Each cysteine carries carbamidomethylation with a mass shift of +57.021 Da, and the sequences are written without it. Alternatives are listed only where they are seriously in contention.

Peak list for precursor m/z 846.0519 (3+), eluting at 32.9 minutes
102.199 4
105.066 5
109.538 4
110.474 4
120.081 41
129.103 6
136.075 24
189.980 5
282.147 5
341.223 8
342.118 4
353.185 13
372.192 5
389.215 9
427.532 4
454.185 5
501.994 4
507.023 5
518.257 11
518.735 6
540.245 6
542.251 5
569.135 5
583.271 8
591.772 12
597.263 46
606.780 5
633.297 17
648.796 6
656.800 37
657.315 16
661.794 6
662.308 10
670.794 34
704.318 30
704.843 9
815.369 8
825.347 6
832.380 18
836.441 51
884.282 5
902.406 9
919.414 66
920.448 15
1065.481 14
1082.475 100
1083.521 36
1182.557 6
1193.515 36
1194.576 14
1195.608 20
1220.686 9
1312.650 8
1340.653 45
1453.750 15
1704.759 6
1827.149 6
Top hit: TGPIQDHTGDGNFIYSQADENQK selected as M+1, 0.90
Mods: none; Formula: C107H159N31O41; Monoisotopic mass: 2534.1310 Da; Explained intensity: 48%; Protein: Neuropilin-1 (NRP1, O14786); Protein positions: 680-702; Organism: Homo sapiens; Residues the ladder does not order: T1-G11, A18-D19, N21-K23
Annotated peaks:
102.199 4 ?
105.066 5 ?
109.538 4 ?
110.474 4 ?
120.081 41 imm. F
129.103 6 y_1-H2O
136.075 24 imm. Y
189.980 5 ?
282.147 5 ?
341.223 8 ?
342.118 4 ?
353.185 13 ?
372.192 5 y_3-NH3
389.215 9 y_3
427.532 4 ?
454.185 5 ?
501.994 4 ?
507.023 5 ?
518.257 11 y_4
518.735 6 ?
540.245 6 b_11²⁺
542.251 5 ?
569.135 5 ?
583.271 8 ?
591.772 12 ?
597.263 46 b_12²⁺
606.780 5 ?
633.297 17 ?
648.796 6 ?
656.800 37 ?
657.315 16 ?
661.794 6 b_13-H2O²⁺
662.308 10 ?
670.794 34 b_13²⁺
704.318 30 y_6
704.843 9 ?
815.369 8 ?
825.347 6 ?
832.380 18 y_7
836.441 51 ?
884.282 5 ?
902.406 9 ?
919.414 66 y_8
920.448 15 ?
1065.481 14 ?
1082.475 100 y_9
1083.521 36 ?
1182.557 6 ?
1193.515 36 b_12
1194.576 14 ?
1195.608 20 ?
1220.686 9 ?
1312.650 8 ?
1340.653 45 ?
1453.750 15 ?
1704.759 6 ?
1827.149 6 ?

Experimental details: The sample derives from Homo sapiens. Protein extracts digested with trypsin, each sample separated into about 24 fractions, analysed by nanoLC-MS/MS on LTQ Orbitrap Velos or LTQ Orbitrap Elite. Digestion of the proteins employed trypsin. Fragmentation: HCD.